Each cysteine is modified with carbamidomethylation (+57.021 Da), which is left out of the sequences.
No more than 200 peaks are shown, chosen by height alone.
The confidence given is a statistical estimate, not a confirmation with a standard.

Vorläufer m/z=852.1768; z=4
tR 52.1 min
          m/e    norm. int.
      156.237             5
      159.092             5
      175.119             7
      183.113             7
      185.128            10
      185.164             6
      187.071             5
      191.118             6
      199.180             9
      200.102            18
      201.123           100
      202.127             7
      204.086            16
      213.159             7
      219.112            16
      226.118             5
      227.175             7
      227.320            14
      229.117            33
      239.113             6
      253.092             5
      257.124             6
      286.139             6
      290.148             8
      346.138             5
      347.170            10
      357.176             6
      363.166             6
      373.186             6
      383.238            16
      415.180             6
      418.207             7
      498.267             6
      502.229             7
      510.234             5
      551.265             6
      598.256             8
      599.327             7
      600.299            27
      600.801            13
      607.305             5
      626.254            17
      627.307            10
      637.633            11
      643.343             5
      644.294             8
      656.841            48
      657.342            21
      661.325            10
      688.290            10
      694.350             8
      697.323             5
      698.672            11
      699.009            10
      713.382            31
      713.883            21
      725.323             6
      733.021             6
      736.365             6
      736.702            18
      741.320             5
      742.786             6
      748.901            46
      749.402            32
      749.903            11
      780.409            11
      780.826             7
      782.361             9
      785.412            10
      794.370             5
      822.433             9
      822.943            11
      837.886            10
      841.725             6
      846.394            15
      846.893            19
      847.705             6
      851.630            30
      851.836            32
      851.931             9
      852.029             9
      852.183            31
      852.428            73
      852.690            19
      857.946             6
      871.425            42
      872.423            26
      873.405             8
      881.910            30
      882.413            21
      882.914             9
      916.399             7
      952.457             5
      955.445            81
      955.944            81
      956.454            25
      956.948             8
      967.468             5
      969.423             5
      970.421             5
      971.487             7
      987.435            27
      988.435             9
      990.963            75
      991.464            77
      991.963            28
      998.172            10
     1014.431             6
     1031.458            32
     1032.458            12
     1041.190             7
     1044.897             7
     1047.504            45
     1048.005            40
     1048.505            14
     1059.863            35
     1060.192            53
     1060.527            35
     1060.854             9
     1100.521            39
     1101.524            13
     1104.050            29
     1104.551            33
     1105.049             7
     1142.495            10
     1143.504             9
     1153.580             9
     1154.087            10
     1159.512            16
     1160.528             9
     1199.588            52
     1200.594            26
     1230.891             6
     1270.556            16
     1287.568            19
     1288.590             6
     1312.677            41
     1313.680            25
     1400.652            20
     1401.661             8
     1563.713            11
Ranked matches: {"DLGEEN[-17.0265]FKALVLIAFAQYLQQCPFEDHVK": 0.70, "something else": 0.30}
Neutral mass: 3404.678 Da
Assigned peaks:
- y3, 383.238
- y4, 498.267
- y5, 627.307
- y7, 871.425
- y8, 1031.458
- y9, 1159.512
- y10, 1287.568
- y10++, 644.294
- y11, 1400.652
- y12, 1563.713
- y12++, 782.361
- y13++, 846.394
- y14++, 881.910
- y15++, 955.445
- y16++, 990.963
- y17++, 1047.504
- y17+++, 698.672
- y18++, 1104.050
- y18+++, 736.365
- y19++, 1153.580
- y27+++, 1059.863
- b2, 229.117
- b3, 286.139
- b4, 415.180
- b8, 916.399
- b9, 987.435
- b10, 1100.521
- b11, 1199.588
- b11++, 600.299
- b12, 1312.677
- b12++, 656.841
- b13++, 713.382
- b14++, 748.901
- b15++, 822.433
- b16++, 857.946
- y8-NH3, 1014.431
- y9-NH3, 1142.495
- y10-NH3, 1270.556
- y13-NH3++, 837.886
- y14-NH3++, 873.405
- b9-H2O, 969.423
- b9-NH3, 970.421
- a2, 201.123
- int. AL, 185.128
- int. LV-CO, 185.164
- int. GE, 187.071
- int. AF-CO, 191.118
- int. LI-CO, 199.180
- int. AQ, 200.102
- int. LV, 213.159
- int. AF, 219.112
- int. LI, 227.175
- int. DH, 253.092
- int. QQ, 257.124
- int. AFA, 290.148
- int. FAQ, 347.170
- int. AQY, 363.166
- int. N[-17.0265]FK, 373.186
- int. AFAQ, 418.207
- int. EN[-17.0265]FK, 502.229
- int. FAQY, 510.234
- int. PFEDH, 626.254
- int. PFEDHV, 725.323
- a2 M+1, 202.127
- b11++ M+1, 600.801
- b12++ M+1, 657.342
- y17+++ M+1, 699.009
- b13++ M+1, 713.883
- b14++ M+1, 749.402
- b14++ M+2, 749.903
- y13++ M+1, 846.893
- y7 M+1, 872.423
- y14++ M+1, 882.413
- y14++ M+2, 882.914
- y15++ M+1, 955.944
- y15++ M+2, 956.454
- y15++ M+3, 956.948
- b9 M+1, 988.435
- y16++ M+1, 991.464
- y16++ M+2, 991.963
- y8 M+1, 1032.458
- y17++ M+1, 1048.005
- y17++ M+2, 1048.505
- y27+++ M+1, 1060.192
- y27+++ M+2, 1060.527
- y27+++ M+3, 1060.854
- b10 M+1, 1101.524
- y18++ M+1, 1104.551
- y18++ M+2, 1105.049
- y9-NH3 M+1, 1143.504
- y19++ M+1, 1154.087
- b11 M+1, 1200.594
- b12 M+1, 1313.680
- y11 M+1, 1401.661

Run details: Conditions of this sample: material: plasma. Proteins were digested with trypsin. For these spectra the fragmentation method was HCD.